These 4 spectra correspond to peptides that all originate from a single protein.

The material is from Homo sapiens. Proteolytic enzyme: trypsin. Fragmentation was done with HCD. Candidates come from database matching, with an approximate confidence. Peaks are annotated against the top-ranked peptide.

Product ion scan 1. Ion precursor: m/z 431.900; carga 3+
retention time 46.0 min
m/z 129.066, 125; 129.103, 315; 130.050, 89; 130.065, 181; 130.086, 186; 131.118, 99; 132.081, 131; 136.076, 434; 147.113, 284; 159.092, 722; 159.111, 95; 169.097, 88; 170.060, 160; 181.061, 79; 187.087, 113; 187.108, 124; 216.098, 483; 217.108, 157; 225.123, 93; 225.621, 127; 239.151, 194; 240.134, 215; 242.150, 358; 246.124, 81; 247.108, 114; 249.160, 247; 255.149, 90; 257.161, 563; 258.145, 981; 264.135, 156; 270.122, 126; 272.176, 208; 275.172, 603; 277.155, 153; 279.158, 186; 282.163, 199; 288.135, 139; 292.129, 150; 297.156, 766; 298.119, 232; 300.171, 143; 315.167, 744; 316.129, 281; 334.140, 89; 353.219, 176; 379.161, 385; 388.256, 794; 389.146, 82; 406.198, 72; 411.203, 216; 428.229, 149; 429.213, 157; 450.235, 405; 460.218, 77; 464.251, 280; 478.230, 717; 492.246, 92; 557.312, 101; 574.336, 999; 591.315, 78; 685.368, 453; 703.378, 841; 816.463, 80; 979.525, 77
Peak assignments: y1+ at 147.113; y2+ at 275.172; y3+ at 388.256; y4+ at 574.336; y5+ at 703.378; y6+ at 816.463; y7+ at 979.525; b2+ at 187.108; b3+ at 315.167; b4+ at 478.230; b5+ at 591.315; y1-H2O+ at 129.103; y1-NH3+ at 130.086; y2-H2O+ at 257.161; y2-NH3+ at 258.145; y4-NH3+ at 557.312; y4-NH3++ at 279.158; y5-H2O+ at 685.368; b2-H2O+ at 169.097; b3-H2O+ at 297.156; b4-H2O+ at 460.218; a2+ at 159.111; a4+ at 450.235; internal-SQ at 216.098; internal-LQ at 242.150; internal-YI-CO at 249.160; internal-QY-CO at 264.135; internal-WL-CO at 272.176; internal-YI at 277.155; internal-EW-CO at 288.135; internal-QY at 292.129; internal-EW-H2O at 298.119; internal-WL at 300.171; internal-EW at 316.129; internal-SQY at 379.161; internal-YIE at 406.198; internal-IEW-H2O at 411.203; internal-WLQ at 428.229; internal-IEW at 429.213; internal-SQYI at 492.246; immonium Y at 136.076; immonium W at 159.092
First choice: VSQYIEWLQK
Conf.: 99%

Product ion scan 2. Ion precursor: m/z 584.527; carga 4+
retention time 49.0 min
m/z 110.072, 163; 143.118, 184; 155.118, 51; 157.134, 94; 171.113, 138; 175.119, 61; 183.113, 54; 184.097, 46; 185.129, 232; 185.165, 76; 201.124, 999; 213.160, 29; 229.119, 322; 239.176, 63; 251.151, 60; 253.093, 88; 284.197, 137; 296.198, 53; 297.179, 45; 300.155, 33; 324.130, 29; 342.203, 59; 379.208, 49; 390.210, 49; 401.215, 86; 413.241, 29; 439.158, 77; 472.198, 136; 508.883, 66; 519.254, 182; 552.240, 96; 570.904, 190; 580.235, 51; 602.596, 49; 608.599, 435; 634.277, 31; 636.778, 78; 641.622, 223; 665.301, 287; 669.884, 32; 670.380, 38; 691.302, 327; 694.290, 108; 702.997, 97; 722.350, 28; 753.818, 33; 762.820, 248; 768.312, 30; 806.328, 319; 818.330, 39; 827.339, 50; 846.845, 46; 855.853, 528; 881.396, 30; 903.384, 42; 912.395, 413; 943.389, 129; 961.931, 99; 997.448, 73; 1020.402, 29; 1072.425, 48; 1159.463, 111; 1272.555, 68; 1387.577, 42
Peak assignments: y1+ at 175.119; y3+ at 390.210; y4+ at 519.254; y5+ at 634.277; y6+ at 691.302; y7+ at 806.328; y8+ at 943.389; y8++ at 472.198; y9+ at 1072.425; y10+ at 1159.463; y10++ at 580.235; y11+ at 1272.555; y11++ at 636.778; y12+ at 1387.577; y12++ at 694.290; y13++ at 762.820; y13+++ at 508.883; y14++ at 827.339; y15++ at 855.853; y15+++ at 570.904; y16++ at 912.395; y16+++ at 608.599; y17++ at 961.931; y17+++ at 641.622; y18++ at 997.448; y18+++ at 665.301; y19+++ at 702.997; b2+ at 229.119; b3+ at 342.203; b4+ at 413.241; y13-H2O++ at 753.818; y14-H2O++ at 818.330; y15-H2O++ at 846.845; y16-H2O++ at 903.384; a2+ at 201.124; internal-AV-CO at 143.118; internal-IA-CO at 157.134; internal-AV at 171.113; internal-IA at 185.129; internal-VL-CO at 185.165; internal-VL at 213.160; internal-HD at 253.093; internal-IAV at 284.197; internal-LGE at 300.155; internal-GEH at 324.130; internal-GEHD at 439.158; immonium H at 110.072
First choice: N[+0.9840]LIAVLGEHDLSEHDGDEQSR
Conf.: 99%

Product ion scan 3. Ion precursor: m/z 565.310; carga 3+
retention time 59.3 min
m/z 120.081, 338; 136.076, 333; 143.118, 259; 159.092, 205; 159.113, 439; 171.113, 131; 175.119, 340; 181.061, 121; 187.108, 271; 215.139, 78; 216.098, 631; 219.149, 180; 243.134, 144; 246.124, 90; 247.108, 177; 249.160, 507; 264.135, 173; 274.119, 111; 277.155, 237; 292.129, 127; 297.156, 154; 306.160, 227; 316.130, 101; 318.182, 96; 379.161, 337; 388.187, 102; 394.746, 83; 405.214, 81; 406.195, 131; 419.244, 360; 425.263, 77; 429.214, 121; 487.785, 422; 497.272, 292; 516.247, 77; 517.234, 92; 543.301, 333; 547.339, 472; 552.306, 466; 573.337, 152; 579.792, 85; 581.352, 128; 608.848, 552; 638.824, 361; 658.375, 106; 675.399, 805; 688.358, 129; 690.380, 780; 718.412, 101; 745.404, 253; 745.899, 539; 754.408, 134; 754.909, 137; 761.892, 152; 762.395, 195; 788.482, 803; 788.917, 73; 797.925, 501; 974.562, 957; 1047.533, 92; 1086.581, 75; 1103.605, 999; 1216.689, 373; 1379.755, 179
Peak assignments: y1+ at 175.119; y2+ at 306.160; y3+ at 419.244; y4+ at 547.339; y5+ at 675.399; y6+ at 788.482; y6++ at 394.746; y7+ at 974.562; y7++ at 487.785; y8+ at 1103.605; y8++ at 552.306; y9+ at 1216.689; y9++ at 608.848; y10+ at 1379.755; y10++ at 690.380; y11++ at 754.408; y12++ at 797.925; b2+ at 187.108; y5-NH3+ at 658.375; y8-NH3+ at 1086.581; y8-H2O++ at 543.301; y11-H2O++ at 745.404; y11-NH3++ at 745.899; y12-H2O++ at 788.917; b3-H2O+ at 297.156; a2+ at 159.113; internal-IE-CO at 215.139; internal-SQ at 216.098; internal-IE at 243.134; internal-YI-CO at 249.160; internal-QY-CO at 264.135; internal-YI at 277.155; internal-QY at 292.129; internal-EW at 316.130; internal-SQY at 379.161; internal-YIE-H2O at 388.187; internal-QYI at 405.214; internal-YIE at 406.195; internal-IEW at 429.214; immonium Y at 136.076; immonium W at 159.092; y11++ isotope at 754.909
First choice: VSQYIEWLQKLMR
Conf.: 99%

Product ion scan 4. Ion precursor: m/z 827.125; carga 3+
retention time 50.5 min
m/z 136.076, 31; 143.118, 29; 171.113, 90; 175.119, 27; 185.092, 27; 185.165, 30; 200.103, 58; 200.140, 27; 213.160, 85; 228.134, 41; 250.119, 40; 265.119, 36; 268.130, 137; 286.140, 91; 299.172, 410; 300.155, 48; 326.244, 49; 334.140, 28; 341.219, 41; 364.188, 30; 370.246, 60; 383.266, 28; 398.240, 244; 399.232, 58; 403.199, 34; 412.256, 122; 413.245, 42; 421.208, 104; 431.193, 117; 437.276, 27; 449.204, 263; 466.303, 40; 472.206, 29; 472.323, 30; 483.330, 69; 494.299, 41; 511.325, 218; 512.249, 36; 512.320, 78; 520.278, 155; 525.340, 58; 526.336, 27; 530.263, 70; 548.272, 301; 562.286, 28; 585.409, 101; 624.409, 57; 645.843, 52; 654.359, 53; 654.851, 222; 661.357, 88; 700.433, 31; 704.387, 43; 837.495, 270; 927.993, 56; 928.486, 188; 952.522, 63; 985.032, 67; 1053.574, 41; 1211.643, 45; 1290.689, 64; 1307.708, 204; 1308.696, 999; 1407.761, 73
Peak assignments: y1+ at 175.119; y4+ at 472.323; y5+ at 585.409; y6+ at 700.433; y7+ at 837.495; y8+ at 952.522; y9+ at 1053.574; y11+ at 1211.643; y12+ at 1308.696; y12++ at 654.851; y13+ at 1407.761; y13++ at 704.387; y17++ at 928.486; y18++ at 985.032; b2+ at 171.113; b3+ at 299.172; b4+ at 398.240; b5+ at 511.325; b6+ at 624.409; y12-H2O+ at 1290.689; y12-H2O++ at 645.843; b5-NH3+ at 494.299; a2+ at 143.118; a4+ at 370.246; a5+ at 483.330; internal-PS at 185.092; internal-VI-CO at 185.165; internal-AQ at 200.103; internal-QV-CO at 200.140; internal-VI at 213.160; internal-QV at 228.134; internal-TY at 265.119; internal-PST-H2O at 268.130; internal-PST at 286.140; internal-DIA at 300.155; internal-VII at 326.244; internal-QVI at 341.219; internal-TYV at 364.188; internal-AQVI at 412.256; internal-PSTY at 449.204; internal-PGTTN[+0.9840] at 472.206; internal-PSTYV at 548.272; immonium Y at 136.076
First choice: VAQVIIPSTYVPGTTN[+0.9840]HDIALLR
Conf.: 99%

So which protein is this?
Coagulation factor VII (F7, P08709).

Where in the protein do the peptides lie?
NLIAVLGEHDLSEHDGDEQSR (263-283), VAQVIIPSTYVPGTTNHDIALLR (285-307), VSQYIEWLQK (440-449), VSQYIEWLQKLMR (440-452).

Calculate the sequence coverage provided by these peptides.
57 of 466 residues (12%).